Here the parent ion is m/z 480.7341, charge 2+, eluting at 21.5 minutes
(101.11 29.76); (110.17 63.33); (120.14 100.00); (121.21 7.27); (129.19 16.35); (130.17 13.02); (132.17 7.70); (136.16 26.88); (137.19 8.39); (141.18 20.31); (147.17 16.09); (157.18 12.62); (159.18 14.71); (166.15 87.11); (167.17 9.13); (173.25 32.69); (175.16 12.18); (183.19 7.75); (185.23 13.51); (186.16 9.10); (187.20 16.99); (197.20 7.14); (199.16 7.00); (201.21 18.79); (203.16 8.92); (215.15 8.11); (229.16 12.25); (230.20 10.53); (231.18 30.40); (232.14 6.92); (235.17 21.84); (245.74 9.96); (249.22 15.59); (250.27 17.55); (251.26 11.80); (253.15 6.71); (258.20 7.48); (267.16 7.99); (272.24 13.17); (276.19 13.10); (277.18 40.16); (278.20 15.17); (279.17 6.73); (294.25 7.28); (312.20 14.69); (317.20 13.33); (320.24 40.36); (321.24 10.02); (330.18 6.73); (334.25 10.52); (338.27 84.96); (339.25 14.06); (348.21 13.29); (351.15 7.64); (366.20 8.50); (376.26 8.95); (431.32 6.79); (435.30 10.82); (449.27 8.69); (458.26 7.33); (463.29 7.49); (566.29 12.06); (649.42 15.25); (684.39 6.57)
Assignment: SLHPMTQF
Confidence: 99%
Runners-up: nothing close
Modified residues: none
Formula: C43H65N11O12S
Theoretical neutral mass: 959.4535 Da
Backbone bonds with an ion: 6 of 7
Source protein: Citrate synthase (410059, A0A7M7R5Z7)
Position in protein: 161-168
Measured neutral mass: 959.454 Da
Labelled peaks: imm(H) = 110.17, imm(F) = 120.14, y1 = 166.15, a2 = 173.25, b2-H2O = 183.19, b2 = 201.21, y2-H2O = 276.19, y2-NH3 = 277.18, y2 = 294.25, b3-H2O = 320.24, b3 = 338.27, b4 = 435.30, b5 = 566.29, b6-H2O = 649.42

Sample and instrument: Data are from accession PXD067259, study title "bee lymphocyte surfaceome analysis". Sample from Apis mellifera. The peptides result from digestion with trypsin. Instrument = Orbitrap Exploris 240; fragmentation = HCD. Fragment m/z values are accurate only to about 0.5.